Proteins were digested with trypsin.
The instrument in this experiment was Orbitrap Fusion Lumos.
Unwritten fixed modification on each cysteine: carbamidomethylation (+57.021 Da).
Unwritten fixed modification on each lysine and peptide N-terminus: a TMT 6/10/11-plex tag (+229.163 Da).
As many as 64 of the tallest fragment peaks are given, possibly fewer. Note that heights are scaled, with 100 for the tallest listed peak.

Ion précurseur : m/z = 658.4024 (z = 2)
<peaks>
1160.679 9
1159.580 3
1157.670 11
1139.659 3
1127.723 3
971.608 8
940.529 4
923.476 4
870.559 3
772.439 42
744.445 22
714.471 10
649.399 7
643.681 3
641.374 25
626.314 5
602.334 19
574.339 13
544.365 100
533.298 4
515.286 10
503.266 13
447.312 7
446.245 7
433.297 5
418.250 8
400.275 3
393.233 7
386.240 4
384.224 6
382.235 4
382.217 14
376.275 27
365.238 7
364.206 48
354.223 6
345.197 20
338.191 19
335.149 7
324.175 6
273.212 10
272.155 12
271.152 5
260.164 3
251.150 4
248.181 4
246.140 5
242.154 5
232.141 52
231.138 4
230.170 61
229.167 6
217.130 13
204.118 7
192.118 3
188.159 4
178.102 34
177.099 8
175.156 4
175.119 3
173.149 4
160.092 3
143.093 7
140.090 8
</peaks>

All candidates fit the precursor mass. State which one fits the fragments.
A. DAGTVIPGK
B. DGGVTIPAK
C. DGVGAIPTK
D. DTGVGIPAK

Answer D: DTGVGIPAK. b and y ions matched to peaks: 5 for A, 7 for B, 4 for C and 12 for D.

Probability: 99%
Interpreted peaks: y1+ 376.28, y2+ 447.31, y3+ 544.37, y5+ 714.47, y7+ 870.56, y8+ 971.61, b1+ 345.20, b2+ 446.25, b3+ 503.27, b4+ 602.33, b6+ 772.44, b8+ 940.53, a2+ 418.25, a4+ 574.34, a6+ 744.45, p-H2O++ 649.40, cleaved tag 230.17